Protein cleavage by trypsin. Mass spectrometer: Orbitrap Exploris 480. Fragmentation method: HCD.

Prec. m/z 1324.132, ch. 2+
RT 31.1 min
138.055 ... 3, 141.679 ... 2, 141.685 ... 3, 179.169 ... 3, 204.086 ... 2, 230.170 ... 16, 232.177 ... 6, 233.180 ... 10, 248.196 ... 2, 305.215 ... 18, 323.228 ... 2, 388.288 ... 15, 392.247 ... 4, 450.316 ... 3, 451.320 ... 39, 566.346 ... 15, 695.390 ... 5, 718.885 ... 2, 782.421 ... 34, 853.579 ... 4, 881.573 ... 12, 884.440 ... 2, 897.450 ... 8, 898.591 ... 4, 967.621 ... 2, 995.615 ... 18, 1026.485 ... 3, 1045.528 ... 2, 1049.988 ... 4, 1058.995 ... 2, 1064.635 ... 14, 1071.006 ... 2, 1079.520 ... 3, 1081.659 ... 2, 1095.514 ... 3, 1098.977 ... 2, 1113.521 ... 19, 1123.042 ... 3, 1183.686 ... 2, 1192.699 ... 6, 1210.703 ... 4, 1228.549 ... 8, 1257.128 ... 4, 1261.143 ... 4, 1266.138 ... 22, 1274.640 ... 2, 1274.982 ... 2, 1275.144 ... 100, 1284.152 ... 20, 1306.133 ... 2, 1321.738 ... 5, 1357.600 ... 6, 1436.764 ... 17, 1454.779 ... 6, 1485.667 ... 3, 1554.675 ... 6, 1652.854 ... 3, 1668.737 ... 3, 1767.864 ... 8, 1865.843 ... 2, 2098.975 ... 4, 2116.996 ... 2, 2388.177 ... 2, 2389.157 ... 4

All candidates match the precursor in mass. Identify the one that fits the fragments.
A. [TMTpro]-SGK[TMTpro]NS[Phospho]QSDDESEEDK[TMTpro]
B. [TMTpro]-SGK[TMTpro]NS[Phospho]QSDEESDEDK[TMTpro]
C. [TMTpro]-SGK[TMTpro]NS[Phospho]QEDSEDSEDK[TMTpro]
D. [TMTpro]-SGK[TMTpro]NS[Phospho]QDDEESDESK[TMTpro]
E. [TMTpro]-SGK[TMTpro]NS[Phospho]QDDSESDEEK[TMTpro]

Answer: C
Compare the matched b and y ions: 9 for A, 11 for B, 15 for C, 9 for D and 7 for E.

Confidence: high
Annotated peaks: p-H3PO4++ 1275.144, y1 451.320, y4 782.421, y7 1113.521, intact tag 305.215, b4 995.615, b8-H3PO4 1436.764, y2 566.346, b5-H3PO4 1064.635, b3 881.573, y8 1228.549, y5 897.450, b11-H3PO4 1767.864, y11-H3PO4 1554.675, y9 1357.600, b6-H3PO4 1192.699, b7-H3PO4 1321.738, y3 695.390, a3 853.579, b1 392.247, b14-H3PO4++ 1049.988, b14-H3PO4 2098.975, y7-H2O 1095.514, y6 1026.485, y14-H3PO4++ 1079.520, b10-H3PO4 1652.854, y10 1485.667, b11 1865.843, b8-H3PO4++ 718.885, b11-H3PO4++ 884.440, b14++ 1098.977, a4 967.621